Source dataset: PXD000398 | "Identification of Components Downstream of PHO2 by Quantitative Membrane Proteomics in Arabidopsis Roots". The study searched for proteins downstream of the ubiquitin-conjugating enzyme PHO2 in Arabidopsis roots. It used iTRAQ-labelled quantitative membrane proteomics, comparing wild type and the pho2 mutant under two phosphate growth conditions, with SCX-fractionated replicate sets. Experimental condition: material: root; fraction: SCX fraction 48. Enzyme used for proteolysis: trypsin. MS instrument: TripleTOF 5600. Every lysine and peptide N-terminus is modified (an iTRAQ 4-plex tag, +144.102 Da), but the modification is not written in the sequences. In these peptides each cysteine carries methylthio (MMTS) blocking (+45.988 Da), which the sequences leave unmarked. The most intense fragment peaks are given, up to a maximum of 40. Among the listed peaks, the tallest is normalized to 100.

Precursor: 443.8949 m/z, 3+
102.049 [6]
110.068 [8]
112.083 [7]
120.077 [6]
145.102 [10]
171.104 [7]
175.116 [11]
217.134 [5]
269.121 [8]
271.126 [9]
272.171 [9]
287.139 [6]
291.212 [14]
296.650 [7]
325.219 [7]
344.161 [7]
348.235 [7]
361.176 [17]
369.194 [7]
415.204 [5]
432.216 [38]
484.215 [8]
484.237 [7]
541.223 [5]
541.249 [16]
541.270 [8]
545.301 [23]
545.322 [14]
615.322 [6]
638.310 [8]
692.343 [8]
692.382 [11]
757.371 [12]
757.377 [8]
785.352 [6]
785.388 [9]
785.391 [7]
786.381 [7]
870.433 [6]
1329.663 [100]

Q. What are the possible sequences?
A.
- SHDGPFIAGER, very high

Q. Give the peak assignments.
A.
- y1+, 175.116
- y3+, 361.176
- y4+, 432.216
- y5+, 545.301
- y6+, 692.382
- b2+, 369.194
- b3+, 484.215
- b4+, 541.249
- b4++, 271.126
- b5+, 638.310
- b6+, 785.352
- y2-NH3+, 287.139
- y3-NH3+, 344.161
- y8-NH3++, 415.204
- a6+, 757.371
- p+, 1329.663
- Imm-H, 110.068

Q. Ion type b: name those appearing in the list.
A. b2, b3, b4, b5 and b6.